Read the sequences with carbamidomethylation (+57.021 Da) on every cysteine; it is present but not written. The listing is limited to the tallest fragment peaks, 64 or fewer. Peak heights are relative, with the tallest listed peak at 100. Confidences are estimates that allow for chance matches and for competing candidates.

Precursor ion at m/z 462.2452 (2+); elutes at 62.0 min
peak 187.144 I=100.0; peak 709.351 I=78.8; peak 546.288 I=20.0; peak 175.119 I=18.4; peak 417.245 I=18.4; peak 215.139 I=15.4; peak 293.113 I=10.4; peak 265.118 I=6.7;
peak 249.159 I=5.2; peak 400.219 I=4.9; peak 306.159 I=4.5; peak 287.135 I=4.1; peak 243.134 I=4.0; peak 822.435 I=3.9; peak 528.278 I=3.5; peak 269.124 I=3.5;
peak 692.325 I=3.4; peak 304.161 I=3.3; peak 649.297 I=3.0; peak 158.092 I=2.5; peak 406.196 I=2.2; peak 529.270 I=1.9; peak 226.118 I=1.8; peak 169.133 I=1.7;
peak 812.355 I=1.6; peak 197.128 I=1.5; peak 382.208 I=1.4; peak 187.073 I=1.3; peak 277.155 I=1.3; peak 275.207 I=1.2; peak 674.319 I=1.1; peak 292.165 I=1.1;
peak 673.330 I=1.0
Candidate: TLYELER (confident)
PTMs: none
Molecular formula: C41H66N10O14
Precursor error: -0.2 ppm
From protein: Beta-ketothiolase (bktB, Q5LWU3)
Residues: 360-366
Neutral mass: 922.476 Da
Residues the ladder does not order: none
Ion assignments:
peak 187.144 I=100.0 "a2"; peak 709.351 I=78.8 "y5"; peak 546.288 I=20.0 "y4"; peak 175.119 I=18.4 "y1"; peak 417.245 I=18.4 "y3"; peak 215.139 I=15.4 "b2"; peak 293.113 I=10.4 "internal-YE"; peak 265.118 I=6.7 "internal-YE-CO";
peak 249.159 I=5.2 "internal-LY-CO"; peak 400.219 I=4.9 "y3-NH3"; peak 306.159 I=4.5 "?"; peak 287.135 I=4.1 "y2-NH3"; peak 243.134 I=4.0 "internal-EL"; peak 822.435 I=3.9 "y6"; peak 528.278 I=3.5 "y4-H2O"; peak 269.124 I=3.5 "?";
peak 692.325 I=3.4 "y5-NH3"; peak 304.161 I=3.3 "y2"; peak 649.297 I=3.0 "?"; peak 158.092 I=2.5 "y1-NH3"; peak 406.196 I=2.2 "internal-LYE"; peak 529.270 I=1.9 "?"; peak 226.118 I=1.8 "?"; peak 169.133 I=1.7 "?";
peak 812.355 I=1.6 "?"; peak 197.128 I=1.5 "b2-H2O"; peak 382.208 I=1.4 "?"; peak 187.073 I=1.3 "?"; peak 277.155 I=1.3 "internal-LY"; peak 275.207 I=1.2 "?"; peak 674.319 I=1.1 "?"; peak 292.165 I=1.1 "?";
peak 673.330 I=1.0 "?"

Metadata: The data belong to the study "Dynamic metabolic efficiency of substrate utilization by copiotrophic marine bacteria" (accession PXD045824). Organisms in this study: Alteromonas macleodii and Ruegeria pomeroyi DSS-3. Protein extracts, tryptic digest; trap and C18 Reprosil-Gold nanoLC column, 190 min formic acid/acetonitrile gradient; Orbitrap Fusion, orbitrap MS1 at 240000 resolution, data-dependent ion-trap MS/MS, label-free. Sample conditions: strain: DSS-3; material: cells; medium: glucose + acetate. Cleavage enzyme: trypsin. Acquired on Orbitrap Fusion.